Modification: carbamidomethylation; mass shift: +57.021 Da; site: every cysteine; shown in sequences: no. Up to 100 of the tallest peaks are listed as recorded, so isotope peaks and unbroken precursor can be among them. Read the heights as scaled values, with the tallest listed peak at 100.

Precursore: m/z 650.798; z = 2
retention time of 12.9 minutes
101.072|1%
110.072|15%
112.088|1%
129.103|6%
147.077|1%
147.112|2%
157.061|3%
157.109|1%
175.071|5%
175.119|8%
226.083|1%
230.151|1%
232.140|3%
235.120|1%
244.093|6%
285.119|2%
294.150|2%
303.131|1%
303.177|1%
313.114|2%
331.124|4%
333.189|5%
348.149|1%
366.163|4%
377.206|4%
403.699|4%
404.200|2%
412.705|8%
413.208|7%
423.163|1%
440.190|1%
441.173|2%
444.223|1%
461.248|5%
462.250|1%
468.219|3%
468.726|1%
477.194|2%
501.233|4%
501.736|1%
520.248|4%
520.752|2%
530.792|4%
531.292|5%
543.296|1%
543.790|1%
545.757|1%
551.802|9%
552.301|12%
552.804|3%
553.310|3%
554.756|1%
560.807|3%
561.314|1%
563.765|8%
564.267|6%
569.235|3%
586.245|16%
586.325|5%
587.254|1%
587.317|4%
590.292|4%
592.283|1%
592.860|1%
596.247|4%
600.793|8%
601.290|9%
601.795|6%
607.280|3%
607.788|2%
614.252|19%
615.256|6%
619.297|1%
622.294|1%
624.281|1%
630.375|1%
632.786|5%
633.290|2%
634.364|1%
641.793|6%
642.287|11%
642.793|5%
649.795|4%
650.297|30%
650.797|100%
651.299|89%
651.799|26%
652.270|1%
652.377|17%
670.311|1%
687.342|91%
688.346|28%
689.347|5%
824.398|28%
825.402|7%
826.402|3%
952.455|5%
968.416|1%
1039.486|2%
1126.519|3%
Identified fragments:
175.12: y1
232.14: y2
333.19: y3
461.25: y4
590.29: y5
687.34: y6
824.40: y7
412.71: y7++
952.46: y8
1039.49: y9
520.25: y9++
1126.52: y10
563.77: y10++
607.28: y11++
175.07: b2
477.19: b5
614.25: b6
968.42: b9
157.11: y1-H2O
444.22: y4-NH3
670.31: y6-NH3
403.70: y7-H2O++
468.22: y8-NH3++
554.76: y10-H2O++
157.06: b2-H2O
244.09: b3-H2O
331.12: b4-H2O
596.25: b6-H2O
147.08: a2
641.79: precursor-H2O++
642.29: precursor-NH3++
650.80: precursor++
235.12: internal HP
285.12: internal SSQ-H2O
303.13: internal SSQ
440.19: internal SSQH
101.07: imm. Q
110.07: imm. H
112.09: imm. R-NH3
404.20: y7-H2O++ iso1
413.21: y7++ iso1
462.25: y4 iso1
468.73: y8-NH3++ iso1
520.75: y9++ iso1
564.27: y10++ iso1
615.26: b6 iso1
642.79: precursor-NH3++ iso1
651.30: precursor++ iso1
651.80: precursor++ iso2
688.35: y6 iso1
689.35: y6 iso2
825.40: y7 iso1
826.40: y7 iso2
Peptide: SSSSQHPEQTGR (confidence 99%)
Elemental formula: C50H81N19O22 | Matched intensity: 74% | Protein: Protein PRRC2B (PRRC2B, Q5JSZ5) | Protein's organism: Homo sapiens

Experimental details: Species sampled: Homo sapiens. Sample conditions: material: cell line; strain: A2780. Digested with trypsin. Precursors were fragmented using HCD.